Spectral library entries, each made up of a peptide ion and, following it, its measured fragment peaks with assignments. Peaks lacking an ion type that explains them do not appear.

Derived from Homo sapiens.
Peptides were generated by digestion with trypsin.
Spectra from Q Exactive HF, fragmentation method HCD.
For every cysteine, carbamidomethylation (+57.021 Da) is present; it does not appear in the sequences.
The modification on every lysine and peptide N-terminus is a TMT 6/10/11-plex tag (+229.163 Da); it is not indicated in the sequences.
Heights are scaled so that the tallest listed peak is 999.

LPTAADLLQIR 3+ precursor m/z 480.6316
(112.087,43) [imm. R-NH3]
(115.087,84) [internal AA-CO]
(143.082,49) [internal AA]
(158.093,168) [y1-NH3]
(159.077,24) [internal AD-CO]
(171.113,24) [internal PT-CO]
(175.119,367) [y1]
(181.097,38) [internal PT-H2O]
(187.071,41) [internal AD]
(199.108,25) [internal PT]
(201.123,153) [internal DL-CO]
(214.155,66) [internal LQ-CO]
(229.118,92) [internal DL]
(230.170,657) [tag ion]
(242.150,177) [internal LQ]
(252.134,28) [internal PTA-H2O]
(258.109,49) [internal AAD]
(270.145,26) [internal PTA]
(271.177,118) [y2-NH3]
(288.203,140) [y2]
(300.155,32) [internal ADL]
(315.259,340) [a1]
(342.202,24) [internal DLL]
(343.254,999) [b1]
(355.234,47) [internal LLQ]
(398.251,34) [y3-H2O]
(399.235,67) [y3-NH3]
(416.262,365) [y3]
(440.307,59) [b2]
(456.209,53) [internal PTAAD]
(512.319,44) [y4-NH3]
(513.360,78) [a3]
(523.344,402) [b3-H2O]
(529.346,538) [y4]
(541.355,321) [b3]
(584.397,126) [a4]
(594.382,62) [b4-H2O]
(612.392,332) [b4]
(625.403,26) [y5-NH3]
(642.430,287) [y5]
(655.433,23) [a5]
(683.429,72) [b5]
(757.457,247) [y6]
(798.456,419) [b6]
(828.492,64) [y7]
(899.531,29) [y8]
Est. probability: 99%

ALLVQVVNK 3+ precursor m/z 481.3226
(200.139,24) [internal VQ-CO]
(228.134,31) [internal VQ]
(230.170,392) [tag ion]
(273.212,50) [a1]
(301.207,209) [b1]
(376.276,193) [y1]
(386.296,72) [a2]
(414.291,566) [b2]
(473.292,112) [y2-NH3]
(490.319,476) [y2]
(499.380,85) [a3]
(527.375,999) [b3]
(572.361,13) [y3-NH3]
(589.387,249) [y3]
(598.449,40) [a4]
(626.444,398) [b4]
(688.456,82) [y4]
(726.507,46) [a5]
(754.502,237) [b5]
(799.485,11) [y5-NH3]
(853.571,16) [b6]
Est. probability: 99%

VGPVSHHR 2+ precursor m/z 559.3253
(110.072,999) [imm. H]
(112.087,29) [imm. R-NH3]
(155.082,43) [internal GP]
(157.108,44) [y1-H2O]
(158.093,99) [y1-NH3]
(175.119,610) [y1]
(197.103,35) [internal SH-CO]
(225.098,34) [internal SH]
(230.170,987) [tag ion]
(247.130,24) [internal HH-CO]
(275.125,125) [internal HH]
(284.161,22) [internal PVS]
(295.151,165) [y2-NH3]
(301.244,322) [a1]
(312.178,122) [y2]
(324.167,22) [internal VSH]
(329.239,282) [b1]
(344.146,28) [internal SHH-H2O]
(362.157,37) [internal SHH]
(386.261,183) [b2]
(421.219,34) [internal PVSH]
(432.210,62) [y3-NH3]
(449.237,51) [y3]
(483.314,38) [b3]
(519.242,61) [y4-NH3]
(536.269,60) [y4]
(550.320,27) [prec-H2O++]
(550.812,35) [prec-NH3++]
(554.387,187) [a4]
(582.382,198) [b4]
(641.418,93) [a5]
(651.403,136) [b5-H2O]
(669.413,376) [b5]
(732.390,93) [y6]
(771.399,30) [y7-H2O]
(772.386,114) [y7-NH3]
(778.477,233) [a6]
(788.461,78) [b6-H2O]
(789.412,369) [y7]
(806.472,280) [b6]
Est. probability: 99%

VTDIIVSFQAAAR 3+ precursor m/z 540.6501
(112.087,15) [imm. R-NH3]
(115.087,24) [internal AA-CO]
(120.081,232) [imm. F]
(143.082,21) [internal AA]
(158.092,50) [y1-NH3]
(159.113,20) [internal VS-CO]
(169.097,14) [internal VS-H2O]
(175.119,150) [y1]
(187.108,23) [internal VS]
(200.103,26) [internal QA]
(207.113,99) [internal SF-CO]
(214.119,11) [internal AAA]
(229.129,48) [y2-NH3]
(230.170,133) [tag ion]
(235.108,34) [internal SF]
(246.156,33) [y2]
(271.140,22) [internal QAA]
(276.134,53) [internal FQ]
(300.167,28) [y3-NH3]
(301.244,54) [a1]
(317.193,46) [y3]
(329.239,107) [b1]
(345.156,11) [internal SFQ-H2O]
(347.172,19) [internal FQA]
(363.166,46) [internal SFQ]
(371.204,20) [y4-NH3]
(388.230,106) [y4]
(430.286,37) [b2]
(434.204,31) [internal SFQA]
(499.263,45) [y5-NH3]
(516.289,90) [y5]
(527.302,20) [b3-H2O]
(545.313,999) [b3]
(630.402,59) [a4]
(658.397,518) [b4]
(663.357,95) [y6]
(732.379,12) [y7-H2O]
(733.363,12) [y7-NH3]
(743.486,22) [a5]
(750.389,254) [y7]
(771.481,191) [b5]
(831.447,15) [y8-H2O]
(849.458,135) [y8]
(870.547,16) [b6]
(939.570,21) [b7-H2O]
Est. probability: 99%

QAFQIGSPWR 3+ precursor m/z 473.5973
(112.087,25) [imm. R-NH3]
(117.066,15) [internal GS-CO]
(120.081,959) [imm. F]
(145.061,14) [internal GS]
(157.097,24) [internal SP-CO]
(157.108,16) [y1-H2O]
(158.093,66) [y1-NH3]
(159.092,78) [imm. W]
(167.082,19) [internal SP-H2O]
(171.113,11) [internal IG]
(175.119,247) [y1]
(185.092,14) [internal SP]
(224.103,61) [internal GSP-H2O]
(229.629,29) [y3++]
(230.170,229) [tag ion]
(242.114,14) [internal GSP]
(256.145,111) [internal PW-CO]
(276.134,14) [internal FQ]
(284.139,142) [internal PW]
(330.234,139) [a1]
(344.172,90) [y2-NH3]
(358.229,674) [b1]
(361.198,53) [y2]
(401.271,169) [a2]
(412.240,13) [b2-NH3]
(429.266,999) [b2]
(441.225,190) [y3-NH3]
(458.251,116) [y3]
(528.256,20) [y4-NH3]
(545.284,67) [y4]
(548.340,159) [a3]
(576.335,373) [b3]
(584.294,73) [y5-H2O]
(585.278,14) [y5-NH3]
(602.305,371) [y5]
(676.398,74) [a4]
(697.379,16) [y6-H2O]
(704.393,174) [b4]
(715.389,126) [y6]
(826.421,44) [y7-NH3]
(843.448,15) [y7]
Est. probability: 99%

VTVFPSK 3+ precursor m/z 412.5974
(120.081,999) [imm. F]
(157.097,30) [internal PS-CO]
(185.092,10) [internal PS]
(230.170,429) [tag ion]
(280.684,67) [y3++]
(301.244,117) [a1]
(329.238,241) [b1]
(376.276,316) [y1]
(402.291,46) [a2]
(430.286,591) [b2]
(445.297,26) [y2-H2O]
(463.307,477) [y2]
(501.360,171) [a3]
(511.344,86) [b3-H2O]
(529.355,281) [b3]
(542.350,34) [y3-H2O]
(560.361,241) [y3]
(648.428,31) [a4]
(658.416,12) [b4-H2O]
(676.423,22) [b4]
Est. probability: 95%